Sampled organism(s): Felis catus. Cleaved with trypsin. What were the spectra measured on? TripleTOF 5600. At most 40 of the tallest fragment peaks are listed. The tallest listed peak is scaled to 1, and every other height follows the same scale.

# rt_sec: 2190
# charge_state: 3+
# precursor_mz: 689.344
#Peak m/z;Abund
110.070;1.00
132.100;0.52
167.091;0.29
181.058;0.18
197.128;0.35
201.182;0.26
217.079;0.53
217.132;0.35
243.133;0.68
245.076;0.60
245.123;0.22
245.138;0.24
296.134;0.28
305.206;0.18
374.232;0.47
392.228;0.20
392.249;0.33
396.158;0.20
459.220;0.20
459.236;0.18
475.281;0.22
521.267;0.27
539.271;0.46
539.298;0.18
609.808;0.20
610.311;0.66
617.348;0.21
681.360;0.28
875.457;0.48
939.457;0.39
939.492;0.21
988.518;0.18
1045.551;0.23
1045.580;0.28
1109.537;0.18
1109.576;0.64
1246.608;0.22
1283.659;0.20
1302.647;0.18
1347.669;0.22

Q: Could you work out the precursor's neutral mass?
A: It comes to 2065.010 Da, via (m/z − 1.00728) × 3.

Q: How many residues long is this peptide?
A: Residues: 17.

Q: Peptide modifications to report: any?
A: Yes: an iTRAQ 8-plex tag on the N-terminus and oxidation on M2.

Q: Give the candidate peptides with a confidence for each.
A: (itraq8)-SM(ox)AASGNLGHTPFVDEL, probability 99%

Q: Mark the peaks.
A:
m/z 110.070: immonium H
m/z 243.133: y2-H2O
m/z 610.311: b3
m/z 1109.576: y10-H2O
m/z 245.076: internal DE
m/z 217.079: internal DE-CO
m/z 132.100: y1
m/z 539.271: b2
m/z 939.457: b7
m/z 392.249: b1
m/z 681.360: b4
m/z 296.134: internal GHT
m/z 521.267: b2-H2O
m/z 1045.551: b9-CH4SO
m/z 1347.669: b11
m/z 475.281: b2-CH4SO
m/z 1246.608: b10
m/z 617.348: b4-CH4SO
m/z 1283.659: b11-CH4SO
m/z 459.220: internal PFVD
m/z 1109.537: b9

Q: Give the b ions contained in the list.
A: b1, b2, b3, b4, b7, b9, b10 and b11.